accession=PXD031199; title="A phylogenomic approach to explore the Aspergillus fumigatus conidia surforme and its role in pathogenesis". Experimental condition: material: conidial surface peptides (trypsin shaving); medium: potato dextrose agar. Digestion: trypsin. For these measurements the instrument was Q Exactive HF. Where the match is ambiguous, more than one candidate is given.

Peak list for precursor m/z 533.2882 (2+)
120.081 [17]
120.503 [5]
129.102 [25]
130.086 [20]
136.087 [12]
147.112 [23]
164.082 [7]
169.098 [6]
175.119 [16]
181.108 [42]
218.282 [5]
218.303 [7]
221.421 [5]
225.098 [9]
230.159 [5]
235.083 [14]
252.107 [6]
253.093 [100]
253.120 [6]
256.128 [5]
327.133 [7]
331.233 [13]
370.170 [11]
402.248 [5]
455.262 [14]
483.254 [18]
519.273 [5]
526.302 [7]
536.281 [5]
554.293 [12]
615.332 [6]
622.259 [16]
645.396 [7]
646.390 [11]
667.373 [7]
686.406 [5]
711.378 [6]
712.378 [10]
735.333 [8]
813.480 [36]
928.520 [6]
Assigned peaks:
m/z 147.112: y1
m/z 331.233: y3
m/z 645.396: y7
m/z 813.480: y9
m/z 928.520: y10
m/z 253.093: b2
m/z 622.259: b7
m/z 735.333: b8
m/z 129.102: y1-H2O
m/z 130.086: y1-NH3
m/z 235.083: b2-H2O
m/z 225.098: a2
m/z 169.098: int. PA
m/z 256.128: int. PAS
m/z 370.170: int. PASGG
m/z 483.254: int. PASGGI
Shortlist:
1. HDPASGGIALK (firm, 99%)
Modifications: none
Formula: C46H76N14O15
Calculated mass: 1064.5615 Da
Share of listed intensity explained: 58%